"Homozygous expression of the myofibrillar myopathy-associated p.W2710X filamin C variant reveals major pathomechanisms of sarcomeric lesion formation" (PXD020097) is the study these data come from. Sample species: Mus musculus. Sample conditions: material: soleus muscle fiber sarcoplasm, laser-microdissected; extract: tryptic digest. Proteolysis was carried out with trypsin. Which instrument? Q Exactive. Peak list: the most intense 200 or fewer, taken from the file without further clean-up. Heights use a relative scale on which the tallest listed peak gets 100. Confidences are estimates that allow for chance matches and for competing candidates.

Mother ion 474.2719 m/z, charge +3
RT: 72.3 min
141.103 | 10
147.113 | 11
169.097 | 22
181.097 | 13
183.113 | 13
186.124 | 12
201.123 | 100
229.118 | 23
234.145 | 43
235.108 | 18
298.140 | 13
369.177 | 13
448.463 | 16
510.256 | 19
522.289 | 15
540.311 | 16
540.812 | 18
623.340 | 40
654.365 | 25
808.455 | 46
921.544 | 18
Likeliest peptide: IDLSAIK(cam)IEFSK (prob. 90%)
Mass error: -2.4 ppm
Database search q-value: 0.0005
From protein: Myosin light chain 1/3, skeletal muscle isoform (Myl1, P05977)
Protein positions: 32-43
Organism: Mus musculus
Neutral mass: 1419.794 Da
Order taken from the database: S4-A5, E9-F10
Assigned peaks:
ion	m/z
y1	147.113
a2	201.123
b2	229.118
y2	234.145
int FS	235.108
y4	510.256
y9++	540.311
y9++ M+1	540.812
y5	623.340
y11++	654.365
y6	808.455
y7	921.544